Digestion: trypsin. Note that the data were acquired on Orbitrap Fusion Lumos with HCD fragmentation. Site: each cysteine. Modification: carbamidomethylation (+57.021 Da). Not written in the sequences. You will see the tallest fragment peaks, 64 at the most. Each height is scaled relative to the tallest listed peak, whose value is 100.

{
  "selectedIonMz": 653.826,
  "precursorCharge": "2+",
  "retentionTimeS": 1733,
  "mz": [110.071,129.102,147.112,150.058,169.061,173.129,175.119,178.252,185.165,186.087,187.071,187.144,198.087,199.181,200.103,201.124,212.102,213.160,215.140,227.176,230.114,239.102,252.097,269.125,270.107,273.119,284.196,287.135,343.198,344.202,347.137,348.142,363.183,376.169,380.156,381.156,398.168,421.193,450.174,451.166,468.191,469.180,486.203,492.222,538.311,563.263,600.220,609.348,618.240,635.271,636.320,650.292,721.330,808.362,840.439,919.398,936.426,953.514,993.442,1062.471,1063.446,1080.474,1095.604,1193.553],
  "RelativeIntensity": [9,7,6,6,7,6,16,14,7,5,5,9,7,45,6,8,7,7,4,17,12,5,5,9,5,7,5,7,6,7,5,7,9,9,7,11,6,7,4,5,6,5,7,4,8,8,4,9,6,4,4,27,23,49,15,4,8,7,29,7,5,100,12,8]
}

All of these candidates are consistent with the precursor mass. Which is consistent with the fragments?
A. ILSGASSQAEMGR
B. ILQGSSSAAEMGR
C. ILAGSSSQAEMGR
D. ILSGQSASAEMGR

Candidate D, ILSGQSASAEMGR. How many b and y ions does each candidate match? 9 for A, 9 for B, 7 for C and 12 for D.

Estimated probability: 0.99
What each peak is:
173.13	int. LS-CO
175.12	y1
186.09	int. GQ
199.18	a2
201.12	int. LS
212.10	int. ASA-H2O
227.18	b2
230.11	int. ASA
269.13	int. QSA-H2O
273.12	int. SGQ
287.14	int. QSA
363.18	y3
492.22	y4
563.26	y5
650.29	y6
721.33	y7
808.36	y8
919.40	y9-NH3
936.43	y9
993.44	y10
1062.47	y11-H2O
1063.45	y11-NH3
1080.47	y11
1193.55	y12